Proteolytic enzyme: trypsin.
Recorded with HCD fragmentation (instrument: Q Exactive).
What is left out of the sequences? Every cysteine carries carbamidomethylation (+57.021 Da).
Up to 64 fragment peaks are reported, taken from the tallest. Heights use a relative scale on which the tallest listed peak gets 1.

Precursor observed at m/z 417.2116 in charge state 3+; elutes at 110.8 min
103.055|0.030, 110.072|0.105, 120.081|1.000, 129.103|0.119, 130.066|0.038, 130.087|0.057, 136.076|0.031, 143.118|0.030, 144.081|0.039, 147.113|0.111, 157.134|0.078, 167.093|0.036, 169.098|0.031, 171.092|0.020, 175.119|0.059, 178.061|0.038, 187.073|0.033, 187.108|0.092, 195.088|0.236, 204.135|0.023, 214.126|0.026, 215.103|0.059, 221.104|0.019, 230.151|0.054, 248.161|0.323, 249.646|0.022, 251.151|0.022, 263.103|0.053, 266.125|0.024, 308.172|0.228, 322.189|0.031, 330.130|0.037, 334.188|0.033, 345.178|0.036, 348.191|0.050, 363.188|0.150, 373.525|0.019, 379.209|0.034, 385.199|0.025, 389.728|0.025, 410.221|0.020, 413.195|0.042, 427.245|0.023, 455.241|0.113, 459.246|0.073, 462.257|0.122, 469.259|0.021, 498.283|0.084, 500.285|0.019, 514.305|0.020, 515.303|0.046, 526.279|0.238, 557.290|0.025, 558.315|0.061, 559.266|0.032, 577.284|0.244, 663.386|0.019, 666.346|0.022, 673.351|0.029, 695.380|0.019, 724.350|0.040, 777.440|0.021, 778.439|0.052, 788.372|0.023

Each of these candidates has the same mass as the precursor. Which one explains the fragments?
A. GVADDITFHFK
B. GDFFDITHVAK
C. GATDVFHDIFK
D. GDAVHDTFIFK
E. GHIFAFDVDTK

Option E: GHIFAFDVDTK.

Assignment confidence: high, 99%
Peak assignments: 110.072 = imm H | 120.081 = imm F | 129.103 = y1-H2O | 130.087 = y1-NH3 | 147.113 = y1 | 167.093 = a2 | 187.108 = internal DV-CO | 195.088 = b2 | 215.103 = internal DV | 230.151 = y2-H2O | 248.161 = y2 | 251.151 = internal HI | 263.103 = internal FD | 308.172 = b3 | 330.130 = internal DVD | 345.178 = y3-H2O | 363.188 = y3 | 427.245 = a4 | 455.241 = b4 | 462.257 = y4 | 469.259 = internal HIFA | 498.283 = a5 | 526.279 = b5 | 577.284 = y5 | 673.351 = b6 | 724.350 = y6 | 788.372 = b7